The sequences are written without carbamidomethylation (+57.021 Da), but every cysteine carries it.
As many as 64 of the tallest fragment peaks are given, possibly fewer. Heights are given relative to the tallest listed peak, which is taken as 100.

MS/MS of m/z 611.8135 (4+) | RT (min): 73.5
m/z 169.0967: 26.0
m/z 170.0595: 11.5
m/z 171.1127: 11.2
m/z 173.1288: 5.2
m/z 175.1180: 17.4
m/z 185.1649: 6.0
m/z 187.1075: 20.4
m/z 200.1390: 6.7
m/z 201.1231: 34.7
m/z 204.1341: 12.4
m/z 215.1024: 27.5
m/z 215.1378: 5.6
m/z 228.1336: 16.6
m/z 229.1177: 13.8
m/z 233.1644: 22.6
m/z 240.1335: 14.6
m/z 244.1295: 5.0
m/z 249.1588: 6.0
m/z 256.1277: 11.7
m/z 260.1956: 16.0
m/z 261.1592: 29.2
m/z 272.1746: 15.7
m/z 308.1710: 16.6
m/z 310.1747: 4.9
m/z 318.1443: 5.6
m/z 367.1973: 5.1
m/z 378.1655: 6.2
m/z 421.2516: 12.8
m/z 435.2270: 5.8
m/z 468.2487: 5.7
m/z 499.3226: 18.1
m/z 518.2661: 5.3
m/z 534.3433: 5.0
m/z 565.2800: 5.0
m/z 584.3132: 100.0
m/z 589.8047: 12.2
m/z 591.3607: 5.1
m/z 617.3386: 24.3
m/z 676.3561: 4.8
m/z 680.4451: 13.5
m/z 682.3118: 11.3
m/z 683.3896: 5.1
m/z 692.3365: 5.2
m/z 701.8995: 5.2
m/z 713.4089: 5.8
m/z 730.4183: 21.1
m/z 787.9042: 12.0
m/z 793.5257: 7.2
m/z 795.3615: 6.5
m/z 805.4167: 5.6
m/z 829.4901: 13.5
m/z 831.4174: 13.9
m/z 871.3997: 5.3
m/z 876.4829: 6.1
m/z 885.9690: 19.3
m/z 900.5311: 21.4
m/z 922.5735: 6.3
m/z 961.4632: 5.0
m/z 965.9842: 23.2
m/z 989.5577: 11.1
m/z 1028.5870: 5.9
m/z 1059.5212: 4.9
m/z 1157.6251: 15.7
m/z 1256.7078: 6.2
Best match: none found

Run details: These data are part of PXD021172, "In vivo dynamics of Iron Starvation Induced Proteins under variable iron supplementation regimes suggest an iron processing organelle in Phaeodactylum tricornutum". The biological source of the sample is Phaeodactylum tricornutum. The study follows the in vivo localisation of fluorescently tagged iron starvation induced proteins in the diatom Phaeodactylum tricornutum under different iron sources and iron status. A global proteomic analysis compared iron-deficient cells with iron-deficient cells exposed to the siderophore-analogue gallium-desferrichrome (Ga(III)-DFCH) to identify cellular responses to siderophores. Recorded for this sample: material: cells. Proteins were cut into peptides with trypsin. Instrument | Q Exactive Plus.